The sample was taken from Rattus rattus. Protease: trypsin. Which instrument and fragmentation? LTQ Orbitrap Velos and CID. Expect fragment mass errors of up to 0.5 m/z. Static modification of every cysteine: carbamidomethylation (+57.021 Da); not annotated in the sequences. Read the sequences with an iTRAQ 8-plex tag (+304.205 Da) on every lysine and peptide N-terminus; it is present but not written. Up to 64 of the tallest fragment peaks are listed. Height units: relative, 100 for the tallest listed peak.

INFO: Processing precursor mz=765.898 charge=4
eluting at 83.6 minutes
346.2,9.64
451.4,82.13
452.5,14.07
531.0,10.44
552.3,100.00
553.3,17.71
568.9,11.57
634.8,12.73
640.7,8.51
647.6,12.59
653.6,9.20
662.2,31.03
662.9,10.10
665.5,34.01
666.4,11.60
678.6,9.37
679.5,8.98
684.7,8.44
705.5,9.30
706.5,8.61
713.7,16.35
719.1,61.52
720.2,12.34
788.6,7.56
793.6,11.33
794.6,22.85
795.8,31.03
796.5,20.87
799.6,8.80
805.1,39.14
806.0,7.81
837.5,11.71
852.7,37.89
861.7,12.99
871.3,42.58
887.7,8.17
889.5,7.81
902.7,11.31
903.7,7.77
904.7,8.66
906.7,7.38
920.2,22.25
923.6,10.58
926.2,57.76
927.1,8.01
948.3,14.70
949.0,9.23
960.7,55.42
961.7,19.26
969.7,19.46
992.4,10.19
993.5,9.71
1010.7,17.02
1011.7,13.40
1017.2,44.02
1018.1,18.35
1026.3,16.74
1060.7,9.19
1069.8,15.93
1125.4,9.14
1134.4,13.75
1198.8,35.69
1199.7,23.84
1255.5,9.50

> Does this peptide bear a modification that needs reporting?
Yes. Reportable: oxidation on M8.

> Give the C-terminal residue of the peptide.
Residue: lysine (K).

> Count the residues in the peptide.
It contains 22 residues.

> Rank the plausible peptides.
* EHGFENSM(ox)ALATIESISEELTK | very strong, 99%

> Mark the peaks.
451.4 → y1
452.5 → y1 isotope
552.3 → y2
553.3 → y2 isotope
662.2 → b9++
665.5 → y3
666.4 → y3 isotope
719.1 → b10++
794.6 → y4
805.1 → b12++
852.7 → b13-H2O++
861.7 → b13++
906.7 → y5-NH3
923.6 → y5
926.2 → b14++
960.7 → b15-H2O++
969.7 → b15++ or y15-H2O++
1010.7 → y6
1011.7 → y6 isotope
1017.2 → b16-H2O++
1026.3 → b16++
1060.7 → b17-H2O++
1069.8 → b17++
1134.4 → b18++
1198.8 → b19++
1255.5 → b20++